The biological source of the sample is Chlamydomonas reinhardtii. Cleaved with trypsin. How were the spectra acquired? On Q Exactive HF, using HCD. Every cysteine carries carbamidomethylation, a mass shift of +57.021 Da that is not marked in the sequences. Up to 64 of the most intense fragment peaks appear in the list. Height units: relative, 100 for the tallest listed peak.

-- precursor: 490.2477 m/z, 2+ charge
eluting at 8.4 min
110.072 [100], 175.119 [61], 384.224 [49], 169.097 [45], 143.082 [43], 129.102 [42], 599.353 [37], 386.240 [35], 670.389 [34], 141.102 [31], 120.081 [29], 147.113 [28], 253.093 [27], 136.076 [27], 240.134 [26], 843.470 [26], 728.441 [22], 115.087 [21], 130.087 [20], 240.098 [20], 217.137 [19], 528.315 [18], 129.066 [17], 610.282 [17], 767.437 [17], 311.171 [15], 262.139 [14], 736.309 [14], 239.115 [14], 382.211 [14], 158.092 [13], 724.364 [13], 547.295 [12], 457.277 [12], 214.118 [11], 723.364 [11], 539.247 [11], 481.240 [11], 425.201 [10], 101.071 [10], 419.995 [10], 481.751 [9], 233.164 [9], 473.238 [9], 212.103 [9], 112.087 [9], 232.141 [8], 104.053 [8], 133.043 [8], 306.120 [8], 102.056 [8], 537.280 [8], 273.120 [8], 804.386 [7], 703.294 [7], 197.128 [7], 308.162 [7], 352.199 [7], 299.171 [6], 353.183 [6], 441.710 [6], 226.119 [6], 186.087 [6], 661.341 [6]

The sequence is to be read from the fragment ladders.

Given a precursor m/z of 490.2477 and a charge of 2+, the neutral mass equals 978.481 Da.

y ladder, read from the C-terminal end, beginning with water plus a proton (19.018):
y1 147.113: +128.095 = K
y2 262.139: +115.026 = D
y3 425.201: +163.062 = Y
y4 539.247: +114.046 = N
y5 610.282: +71.035 = A
y6 723.364: +113.082 = L/I
How far from the last y ion to MH+? 256.12 = a gap consistent with Q + Q

So far the sequence reads {256.12}LANYDK, with masses in place of the unread parts. L is written for L/I.

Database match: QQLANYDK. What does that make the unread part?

QQ accounts for the 256.12 gap (calc. 256.117).
Calculated mass 978.477 Da; observed 978.481 Da.

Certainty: near certain
Identified fragments:
ion	m/z
a1	101.071
y1-H2O	129.102
y1-NH3	130.087
Y immonium	136.076
y1	147.113
b2-H2O	239.115
b2-NH3	240.098
y2	262.139
b3-H2O	352.199
b3-NH3	353.183
y3	425.201
precursor-H2O^2+	481.240
b5-H2O	537.280
y4	539.247
y5	610.282
y6	723.364